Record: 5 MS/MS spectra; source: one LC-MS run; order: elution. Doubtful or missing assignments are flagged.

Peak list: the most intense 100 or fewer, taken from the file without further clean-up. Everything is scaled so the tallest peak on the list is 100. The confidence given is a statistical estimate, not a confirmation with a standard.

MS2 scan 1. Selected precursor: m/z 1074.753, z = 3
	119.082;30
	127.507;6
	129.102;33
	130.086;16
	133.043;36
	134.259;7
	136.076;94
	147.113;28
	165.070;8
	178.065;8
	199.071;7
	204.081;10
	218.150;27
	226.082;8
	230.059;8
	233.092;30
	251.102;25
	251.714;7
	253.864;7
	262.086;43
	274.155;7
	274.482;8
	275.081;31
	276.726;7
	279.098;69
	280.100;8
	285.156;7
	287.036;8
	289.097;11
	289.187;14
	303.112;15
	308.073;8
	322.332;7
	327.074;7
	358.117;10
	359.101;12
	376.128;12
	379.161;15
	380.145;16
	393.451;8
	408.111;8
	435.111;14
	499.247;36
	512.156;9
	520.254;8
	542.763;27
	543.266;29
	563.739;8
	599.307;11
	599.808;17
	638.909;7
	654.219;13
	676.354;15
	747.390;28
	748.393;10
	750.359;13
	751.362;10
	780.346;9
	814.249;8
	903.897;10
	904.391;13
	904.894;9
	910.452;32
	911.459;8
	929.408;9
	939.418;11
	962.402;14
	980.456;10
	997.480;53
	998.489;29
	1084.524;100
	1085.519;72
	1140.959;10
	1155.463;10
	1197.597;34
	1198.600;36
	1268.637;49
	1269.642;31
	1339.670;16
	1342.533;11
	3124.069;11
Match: YDTC(+57.02)NC(+57.02)QNNEDC(+57.02)M(+15.99)C(+57.02)AALSSYARAC(+57.02)AAK selected as M+2 (0.98)
Chemical formula: C124H194N40O49S6; Source protein: Mucin-2 (Muc2, Q80Z19); Order not shown by the fragments: Y1-D2, C4-N5, Q7-D11, C12-M13, A23-C24
Peak assignments: 129.10: y1-H2O; 130.09: y1-NH3; 133.04: Imm-C(cam); 136.08: Imm-Y; 147.11: y1; 218.15: y2; 251.10: a2; 262.09: internal TC(+57.02); 275.08: internal C(+57.02)N; 279.10: b2; 280.10: b2 13C; 289.10: internal C(+57.02)Q; 289.19: y3; 303.11: internal C(+57.02)AA; 308.07: internal C(+57.02)M(+15.99); 358.12: internal TC(+57.02)N-H2O; 376.13: internal TC(+57.02)N; 380.15: b3; 435.11: internal C(+57.02)NC(+57.02); 499.25: y9++; 520.25: y5; 542.76: y10++; 543.27: y10++ 13C; 599.31: y11++; 599.81: y11++ 13C; 654.22: b5; 676.35: y6; 747.39: y7; 748.39: y7 13C; 750.36: y14++; 814.25: b6; 903.90: y16++; 904.39: y16++ 13C; 904.89: y16++ 13C2; 910.45: y8; 911.46: y8 13C; 980.46: y9-NH3; 997.48: y9; 998.49: y9 13C; 1084.52: y10; 1085.52: y10 13C; 1197.60: y11; 1198.60: y11 13C; 1268.64: y12; 1269.64: y12 13C; 1339.67: y13

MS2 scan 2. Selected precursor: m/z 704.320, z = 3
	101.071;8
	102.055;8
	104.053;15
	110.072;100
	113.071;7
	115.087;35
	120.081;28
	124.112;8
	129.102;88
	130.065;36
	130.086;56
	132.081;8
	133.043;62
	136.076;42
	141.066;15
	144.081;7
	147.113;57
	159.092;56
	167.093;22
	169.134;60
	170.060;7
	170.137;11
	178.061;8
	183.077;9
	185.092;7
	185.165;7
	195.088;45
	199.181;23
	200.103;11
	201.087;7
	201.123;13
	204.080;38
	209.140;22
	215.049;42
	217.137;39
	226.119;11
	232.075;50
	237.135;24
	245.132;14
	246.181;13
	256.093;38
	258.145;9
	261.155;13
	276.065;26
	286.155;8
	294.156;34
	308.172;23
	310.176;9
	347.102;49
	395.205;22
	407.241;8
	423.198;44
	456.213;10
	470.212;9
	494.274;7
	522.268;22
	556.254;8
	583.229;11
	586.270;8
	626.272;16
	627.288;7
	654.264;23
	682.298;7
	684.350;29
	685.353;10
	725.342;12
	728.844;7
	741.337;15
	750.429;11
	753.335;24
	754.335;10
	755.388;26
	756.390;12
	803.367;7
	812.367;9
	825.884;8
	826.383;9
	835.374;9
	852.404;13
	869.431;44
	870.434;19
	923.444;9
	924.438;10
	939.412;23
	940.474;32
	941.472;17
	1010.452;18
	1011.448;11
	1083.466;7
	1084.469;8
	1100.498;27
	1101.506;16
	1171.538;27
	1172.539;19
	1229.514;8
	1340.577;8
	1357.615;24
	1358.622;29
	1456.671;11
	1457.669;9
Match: AC(+57.02)DLGHVWAC(+57.02)ANASRMYK selected as M+1 (0.99)
Chemical formula: C89H136N28O26S3; Source protein: Cytochrome c oxidase assembly factor 7 (Coa7, Q921H9); Order not shown by the fragments: A1-C2, G5-H6, S14-R15
Peak assignments: 104.05: Imm-M; 110.07: Imm-H; 129.10: y1-H2O; 130.09: y1-NH3; 133.04: Imm-C(cam); 136.08: Imm-Y; 147.11: y1; 159.09: Imm-W; 167.09: internal GH-CO; 195.09: internal GH; 204.08: a2; 209.14: internal HV-CO; 232.08: b2; 237.14: internal HV; 276.07: internal C(+57.02)D; 286.16: internal VW; 294.16: internal GHV; 308.17: internal LGH; 310.18: y2; 347.10: b3; 407.24: internal LGHV; 423.20: internal DLGH; 470.21: b8++; 586.27: y10++; 626.27: a6; 654.26: b6; 684.35: y5; 685.35: y5 13C; 725.34: a7; 728.84: y12++; 753.34: b7; 754.34: b7 13C; 755.39: y6; 756.39: y6 13C; 825.88: y14++; 826.38: y14++ 13C; 835.37: b15++; 852.40: y7-NH3; 869.43: y7; 870.43: y7 13C; 923.44: y8-NH3; 939.41: b8; 940.47: y8; 941.47: y8 13C; 1010.45: b9; 1011.45: b9 13C; 1083.47: y9-NH3; 1084.47: y9-NH3 13C; 1100.50: y9; 1101.51: y9 13C; 1171.54: y10; 1172.54: y10 13C; 1340.58: y11-NH3; 1357.62: y11; 1358.62: y11 13C; 1456.67: y12; 1457.67: y12 13C

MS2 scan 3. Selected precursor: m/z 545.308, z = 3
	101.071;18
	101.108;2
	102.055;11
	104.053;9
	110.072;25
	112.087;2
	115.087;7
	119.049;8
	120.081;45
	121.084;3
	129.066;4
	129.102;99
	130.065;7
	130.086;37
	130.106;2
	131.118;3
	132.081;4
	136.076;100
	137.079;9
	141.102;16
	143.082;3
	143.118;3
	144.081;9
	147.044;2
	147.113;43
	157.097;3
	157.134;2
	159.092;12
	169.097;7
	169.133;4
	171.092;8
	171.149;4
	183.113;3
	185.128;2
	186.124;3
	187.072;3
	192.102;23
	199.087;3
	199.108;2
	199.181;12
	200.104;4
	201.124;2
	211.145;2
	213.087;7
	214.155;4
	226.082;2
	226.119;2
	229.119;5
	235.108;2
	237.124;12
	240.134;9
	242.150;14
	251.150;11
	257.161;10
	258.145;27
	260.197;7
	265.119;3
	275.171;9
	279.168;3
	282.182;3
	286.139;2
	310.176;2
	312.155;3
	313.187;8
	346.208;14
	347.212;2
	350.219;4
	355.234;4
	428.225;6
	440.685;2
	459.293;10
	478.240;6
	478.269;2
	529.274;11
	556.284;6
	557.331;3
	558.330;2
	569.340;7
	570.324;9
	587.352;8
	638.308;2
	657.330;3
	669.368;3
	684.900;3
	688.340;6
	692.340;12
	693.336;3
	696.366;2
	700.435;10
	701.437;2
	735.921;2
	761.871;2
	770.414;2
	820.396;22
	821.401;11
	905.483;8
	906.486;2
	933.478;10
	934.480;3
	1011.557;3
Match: YTGRVDQLLQLAQK selected as M+1 (0.99)
Chemical formula: C72H121N21O22; Source protein: ATP-binding cassette sub-family B member 10, mitochondrial (Abcb10, Q9JI39); Order not shown by the fragments: Y1-T2, G3-R4, V5-D6
Peak assignments: 101.07: Imm-Q; 101.11: Imm-K; 112.09: Imm-R-NH3; 129.10: y1-H2O; 130.09: y1-NH3; 130.11: y1-H2O 13C; 136.08: Imm-Y; 137.08: Imm-Y 13C; 147.11: y1; 237.12: a2; 257.16: y2-H2O; 258.15: y2-NH3; 265.12: b2; 275.17: y2; 313.19: internal QLA; 346.21: y3; 347.21: y3 13C; 355.23: internal QLL; 428.23: internal GRVD; 459.29: y4; 478.24: b4; 569.34: y10-H2O++; 570.32: y5-NH3; 587.35: y5; 684.90: y12++; 692.34: b6; 700.44: y6; 701.44: y6 13C; 820.40: b7; 821.40: b7 13C; 905.48: a8; 906.49: a8 13C; 933.48: b8; 934.48: b8 13C

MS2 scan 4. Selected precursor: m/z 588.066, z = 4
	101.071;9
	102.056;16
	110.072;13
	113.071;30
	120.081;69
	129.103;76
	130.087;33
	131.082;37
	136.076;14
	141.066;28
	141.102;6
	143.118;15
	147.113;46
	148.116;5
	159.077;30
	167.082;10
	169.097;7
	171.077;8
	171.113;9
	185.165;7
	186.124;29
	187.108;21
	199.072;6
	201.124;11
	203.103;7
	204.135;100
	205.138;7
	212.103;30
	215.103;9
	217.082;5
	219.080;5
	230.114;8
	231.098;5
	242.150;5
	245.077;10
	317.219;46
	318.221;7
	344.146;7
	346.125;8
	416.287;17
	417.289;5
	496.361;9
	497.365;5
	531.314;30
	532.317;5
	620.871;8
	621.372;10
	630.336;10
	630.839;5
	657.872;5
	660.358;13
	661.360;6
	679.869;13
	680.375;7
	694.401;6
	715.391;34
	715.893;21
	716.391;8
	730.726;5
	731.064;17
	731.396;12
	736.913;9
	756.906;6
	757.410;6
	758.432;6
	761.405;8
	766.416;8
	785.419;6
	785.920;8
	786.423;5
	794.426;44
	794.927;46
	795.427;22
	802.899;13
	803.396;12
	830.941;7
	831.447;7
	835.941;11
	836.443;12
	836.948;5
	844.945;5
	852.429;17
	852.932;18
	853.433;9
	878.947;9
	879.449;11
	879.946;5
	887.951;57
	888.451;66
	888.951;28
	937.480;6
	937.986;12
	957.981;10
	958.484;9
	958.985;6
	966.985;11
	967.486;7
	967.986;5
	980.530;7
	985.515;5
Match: GTAVAIC(+57.02)RRLGIFGDTEDVLGK selected as M+1 (0.99)
Chemical formula: C101H170N30O32S; Source protein: Sarcoplasmic/endoplasmic reticulum calcium ATPase 3 (Atp2a3, Q64518); Order not shown by the fragments: G1-T2, V4-G14
Peak assignments: 102.06: Imm-E; 120.08: Imm-F; 129.10: y1-H2O; 130.09: y1-NH3; 131.08: a2; 141.07: b2-H2O; 143.12: internal AV-CO; 147.11: y1; 148.12: y1 13C; 159.08: b2; 171.11: internal AV; 186.12: y2-H2O; 187.11: y2-NH3; 199.07: internal DT-H2O; 203.10: internal TE-CO; 204.14: y2; 205.14: y2 13C; 212.10: b3-H2O; 215.10: internal DV; 217.08: internal DT; 230.11: b3; 231.10: internal TE; 242.15: internal AVA; 245.08: internal ED; 317.22: y3; 318.22: y3 13C; 344.15: internal EDV; 346.13: internal DTE; 416.29: y4; 417.29: y4 13C; 531.31: y5; 532.32: y5 13C; 660.36: y6; 661.36: y6 13C; 730.73: y20+++; 731.06: y20+++ 13C; 731.40: y20+++ 13C2; 736.91: b14++; 761.41: y7; 785.42: b15-H2O++; 785.92: b15-H2O++ 13C; 786.42: b15-H2O++ 13C2; 794.43: b15++; 794.93: b15++ 13C; 795.43: b15++ 13C2; 835.94: b16-H2O++; 836.44: b16-H2O++ 13C; 836.95: b16-H2O++ 13C2; 844.95: b16++; 957.98: b18-H2O++; 958.48: b18-H2O++ 13C; 958.99: b18-H2O++ 13C2; 966.99: b18++; 967.49: b18++ 13C; 967.99: b18++ 13C2

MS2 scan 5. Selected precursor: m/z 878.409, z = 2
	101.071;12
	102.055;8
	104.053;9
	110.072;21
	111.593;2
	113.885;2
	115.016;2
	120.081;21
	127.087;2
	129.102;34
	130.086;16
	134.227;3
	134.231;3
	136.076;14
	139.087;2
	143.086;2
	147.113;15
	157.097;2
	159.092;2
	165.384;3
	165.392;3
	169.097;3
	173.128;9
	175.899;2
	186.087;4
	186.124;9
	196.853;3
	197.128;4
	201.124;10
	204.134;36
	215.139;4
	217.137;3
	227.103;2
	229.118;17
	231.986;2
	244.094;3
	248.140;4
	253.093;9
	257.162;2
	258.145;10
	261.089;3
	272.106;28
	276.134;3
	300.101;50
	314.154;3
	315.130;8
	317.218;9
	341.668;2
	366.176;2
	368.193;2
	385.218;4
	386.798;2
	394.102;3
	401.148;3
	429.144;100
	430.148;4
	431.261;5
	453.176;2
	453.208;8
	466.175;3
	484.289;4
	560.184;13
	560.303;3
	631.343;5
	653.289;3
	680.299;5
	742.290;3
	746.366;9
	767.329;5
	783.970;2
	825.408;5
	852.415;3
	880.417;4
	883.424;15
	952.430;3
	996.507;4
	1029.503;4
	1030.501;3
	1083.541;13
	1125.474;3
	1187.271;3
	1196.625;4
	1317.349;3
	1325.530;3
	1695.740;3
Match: C(+39.99)GVEMLSLHDAENIGK (0.70)
Peak assignments: 102.06: Imm-E; 104.05: Imm-M; 110.07: Imm-H; 129.10: y1-H2O; 130.09: y1-NH3; 147.11: y1; 157.10: internal GV; 173.13: internal LS-CO; 186.12: y2-H2O; 201.12: internal LS; 204.13: y2; 229.12: internal VE; 244.09: internal EN; 253.09: internal HD; 261.09: internal EM; 272.11: a3; 300.10: b3; 315.13: internal AEN; 317.22: y3; 366.18: internal LHD; 401.15: a4; 429.14: b4; 430.15: b4 13C; 431.26: y4; 453.18: internal HDAE; 453.21: internal SLHD; 560.18: b5; 560.30: y5; 631.34: y6; 742.29: b7-H2O; 746.37: y7; 883.42: y8; 996.51: y9; 1083.54: y10; 1125.47: b10; 1196.63: y11

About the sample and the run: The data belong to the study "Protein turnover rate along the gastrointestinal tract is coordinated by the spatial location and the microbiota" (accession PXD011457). Origin (species): Mus musculus. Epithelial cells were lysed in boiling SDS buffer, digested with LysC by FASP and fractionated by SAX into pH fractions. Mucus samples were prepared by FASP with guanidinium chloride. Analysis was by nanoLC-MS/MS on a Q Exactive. Which fragmentation method? HCD.